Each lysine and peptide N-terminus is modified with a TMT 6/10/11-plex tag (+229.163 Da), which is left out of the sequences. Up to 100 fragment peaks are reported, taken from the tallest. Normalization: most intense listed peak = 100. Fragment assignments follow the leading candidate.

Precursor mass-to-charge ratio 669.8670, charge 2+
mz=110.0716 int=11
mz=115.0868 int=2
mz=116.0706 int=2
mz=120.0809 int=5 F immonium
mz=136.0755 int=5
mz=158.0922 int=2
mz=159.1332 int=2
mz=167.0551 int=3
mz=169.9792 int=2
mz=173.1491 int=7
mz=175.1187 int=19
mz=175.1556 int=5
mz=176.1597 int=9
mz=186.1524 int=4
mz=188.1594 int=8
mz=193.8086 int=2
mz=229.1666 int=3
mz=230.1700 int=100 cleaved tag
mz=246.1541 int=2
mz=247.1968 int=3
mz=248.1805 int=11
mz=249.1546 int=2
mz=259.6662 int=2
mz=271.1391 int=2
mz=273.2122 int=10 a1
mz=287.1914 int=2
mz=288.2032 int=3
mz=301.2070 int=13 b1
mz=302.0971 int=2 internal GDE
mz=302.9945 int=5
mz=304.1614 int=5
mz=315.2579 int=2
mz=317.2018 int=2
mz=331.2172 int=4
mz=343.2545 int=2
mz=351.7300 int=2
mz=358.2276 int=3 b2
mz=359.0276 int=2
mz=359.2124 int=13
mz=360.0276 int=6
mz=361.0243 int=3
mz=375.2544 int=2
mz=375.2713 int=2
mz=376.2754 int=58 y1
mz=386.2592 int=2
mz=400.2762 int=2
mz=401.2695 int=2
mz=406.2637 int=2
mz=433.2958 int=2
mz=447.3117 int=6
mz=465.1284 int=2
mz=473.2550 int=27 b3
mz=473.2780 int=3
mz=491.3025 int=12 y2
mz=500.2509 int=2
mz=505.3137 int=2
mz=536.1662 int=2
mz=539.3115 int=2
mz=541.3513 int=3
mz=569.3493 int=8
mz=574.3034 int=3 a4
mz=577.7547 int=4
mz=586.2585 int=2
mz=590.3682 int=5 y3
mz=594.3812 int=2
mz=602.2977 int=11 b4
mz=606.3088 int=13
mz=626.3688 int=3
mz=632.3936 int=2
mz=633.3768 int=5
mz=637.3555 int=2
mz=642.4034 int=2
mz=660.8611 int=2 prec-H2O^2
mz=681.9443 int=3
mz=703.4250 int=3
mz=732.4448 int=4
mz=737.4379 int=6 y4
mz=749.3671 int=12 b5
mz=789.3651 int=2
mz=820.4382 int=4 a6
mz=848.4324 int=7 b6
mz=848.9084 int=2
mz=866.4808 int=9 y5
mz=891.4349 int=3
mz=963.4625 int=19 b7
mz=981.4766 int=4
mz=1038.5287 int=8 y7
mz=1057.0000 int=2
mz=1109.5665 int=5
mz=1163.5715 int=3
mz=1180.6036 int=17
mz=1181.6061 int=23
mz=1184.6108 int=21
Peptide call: AGDEFVDK (prob. 99%)
PTMs: only the fixed ones | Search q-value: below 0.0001 | Measured neutral mass: 1337.719 Da | Residues whose order the peaks leave open: none

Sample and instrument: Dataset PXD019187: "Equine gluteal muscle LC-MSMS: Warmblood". Sample origin: Equus caballus. The study asks which molecular changes drive myofibrillar myopathy (MFM) in Warmblood horses. Gluteus medius biopsies from 5 MFM and 4 control Warmblood horses were profiled by TMT10 quantitative proteomics alongside a separate mRNA-seq dataset. Sample conditions: strain: Warmblood; material: gluteus medius muscle; mixed groups: myofibrillar myopathy and control horses in one TMT10 set; extract: RIPA buffer protein extract, tryptic peptides. Protein cleavage by trypsin. Instrument: Q Exactive HF.